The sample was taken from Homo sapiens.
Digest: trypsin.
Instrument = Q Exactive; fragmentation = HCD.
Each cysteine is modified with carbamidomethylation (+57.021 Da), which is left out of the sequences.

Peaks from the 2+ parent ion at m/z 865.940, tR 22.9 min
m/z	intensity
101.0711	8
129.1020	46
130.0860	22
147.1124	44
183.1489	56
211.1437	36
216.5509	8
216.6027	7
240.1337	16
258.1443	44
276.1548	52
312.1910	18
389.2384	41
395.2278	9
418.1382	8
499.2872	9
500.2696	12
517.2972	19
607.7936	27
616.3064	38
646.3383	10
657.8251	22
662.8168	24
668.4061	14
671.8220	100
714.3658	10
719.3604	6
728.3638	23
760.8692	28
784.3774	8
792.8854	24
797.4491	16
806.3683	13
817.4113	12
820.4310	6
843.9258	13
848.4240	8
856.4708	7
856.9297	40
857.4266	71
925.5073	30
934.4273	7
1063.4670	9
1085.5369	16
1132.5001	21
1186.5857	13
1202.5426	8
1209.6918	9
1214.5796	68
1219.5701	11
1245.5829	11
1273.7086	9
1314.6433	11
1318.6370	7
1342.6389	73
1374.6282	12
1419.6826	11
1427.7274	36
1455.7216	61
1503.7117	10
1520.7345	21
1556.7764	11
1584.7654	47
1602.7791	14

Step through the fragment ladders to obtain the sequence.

Given a precursor m/z of 865.940 and a charge of 2+, the neutral mass equals 1729.865 Da.

The y ions, taken from the C-terminus, build up from water plus a proton (19.018):
y1 147.1124: +128.0946 = K
y2 276.1548: +129.0424 = E
y3 389.2384: +113.0836 = L/I
y4 517.2972: +128.0588 = Q
y5 646.3383: +129.0411 = E
y6 806.3683: +160.0300 = C(+57.02)
y7 934.4273: +128.0590 = Q
y8 1063.4670: +129.0397 = E
y9 1219.5701: +156.1031 = R
y10 1318.6370: +99.0669 = V
y11 1419.6826: +101.0456 = T
y12 1520.7345: +101.0519 = T
Going from the last y ion to the whole peptide (MH+): 210.14 = a gap that could be L/I + P

b series from the N-terminal end, starting value H+ (1.007):
b2 211.1437: +210.1364 = a gap that could be L/I + P
b3 312.1910: +101.0473 = T
b 668.4061: +356.2151 = residues not identified by this step
b 797.4491: +129.0430 = E
b 925.5073: +128.0582 = Q
b 1085.5369: +160.0296 = C(+57.02)
b 1214.5796: +129.0427 = E
b 1342.6389: +128.0593 = Q
b 1455.7216: +113.0827 = L/I
b 1584.7654: +129.0438 = E
The last b ion falls 128.10 short of MH+ minus water, which corresponds to K

The steps fix <210.1364>TTVREQCEQLEK, where a mass stands for residues that they leave open. L stands for leucine or isoleucine, which have the same mass.

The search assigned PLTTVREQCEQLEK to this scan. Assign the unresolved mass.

Gap 210.1364 -> PL (210.137)
Its calculated mass is 1729.867 Da, and the precursor gives 1729.865.

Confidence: high, 99%
Assignments: y1 = 147.11; y2 = 276.15; y3 = 389.24; y4 = 517.30; y5 = 646.34; y6 = 806.37; y7 = 934.43; y8 = 1063.47; y9 = 1219.57; y10 = 1318.64; y11 = 1419.68; y12 = 1520.73; y12++ = 760.87; y13++ = 817.41; b2 = 211.14; b3 = 312.19; b6 = 668.41; b7 = 797.45; b8 = 925.51; b9 = 1085.54; b10 = 1214.58; b10++ = 607.79; b11 = 1342.64; b11++ = 671.82; b12 = 1455.72; b12++ = 728.36; b13 = 1584.77; b13++ = 792.89; y1-H2O = 129.10; y1-NH3 = 130.09; y2-H2O = 258.14; y4-H2O = 499.29; y4-NH3 = 500.27; y9-NH3 = 1202.54; y12-NH3 = 1503.71; b4-H2O = 395.23; b11-H2O++ = 662.82; b12-H2O++ = 719.36; b13-NH3++ = 784.38; a2 = 183.15; a10 = 1186.59; a11 = 1314.64; a12 = 1427.73; a13 = 1556.78; prec-H2O++ = 856.93; prec-NH3++ = 857.43; int. EQC = 418.14; imm. Q = 101.07